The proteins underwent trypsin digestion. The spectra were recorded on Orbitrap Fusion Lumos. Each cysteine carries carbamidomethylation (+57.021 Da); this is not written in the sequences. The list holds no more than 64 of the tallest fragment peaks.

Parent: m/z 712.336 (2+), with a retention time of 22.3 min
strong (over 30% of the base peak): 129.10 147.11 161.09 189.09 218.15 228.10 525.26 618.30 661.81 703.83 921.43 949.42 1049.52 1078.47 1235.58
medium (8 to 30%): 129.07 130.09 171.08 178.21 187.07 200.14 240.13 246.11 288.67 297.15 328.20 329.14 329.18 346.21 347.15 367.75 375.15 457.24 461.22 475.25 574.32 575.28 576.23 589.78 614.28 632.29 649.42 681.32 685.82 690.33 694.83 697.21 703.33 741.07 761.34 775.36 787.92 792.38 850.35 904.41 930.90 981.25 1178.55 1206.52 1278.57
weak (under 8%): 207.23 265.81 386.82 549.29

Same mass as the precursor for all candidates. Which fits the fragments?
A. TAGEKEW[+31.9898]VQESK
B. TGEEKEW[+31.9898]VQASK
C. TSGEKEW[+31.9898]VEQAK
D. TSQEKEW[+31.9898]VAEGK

Selected: C, TSGEKEW[+31.9898]VEQAK. Matching b and y ions: 2 for A, 2 for B, 22 for C and 6 for D.

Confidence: very likely, 90%
Peak identities: y1-H2O = 129.10, y1-NH3 = 130.09, y1 = 147.11, a2 = 161.09, b2-H2O = 171.08, internal-GE = 187.07, b2 = 189.09, y2-H2O = 200.14, y2 = 218.15, b3-H2O = 228.10, b3 = 246.11, y3-H2O = 328.20, internal-EQA = 329.14, y3-NH3 = 329.18, y3 = 346.21, a4 = 347.15, b4 = 375.15, y4-H2O = 457.24, y7^2+ = 461.22, y4 = 475.25, y8^2+ = 525.26, y5 = 574.32, internal-KEW[+31.9898]V = 575.28, y9^2+ = 589.78, b6-H2O = 614.28, y10^2+ = 618.30, b6 = 632.29, y11^2+ = 661.81, p-H2O^2+ = 703.33, p-NH3^2+ = 703.83, y6-NH3 = 775.36, y6 = 792.38, b7 = 850.35, y7-NH3 = 904.41, y7 = 921.43, b8 = 949.42, y8 = 1049.52, b9 = 1078.47, b10 = 1206.52, y10 = 1235.58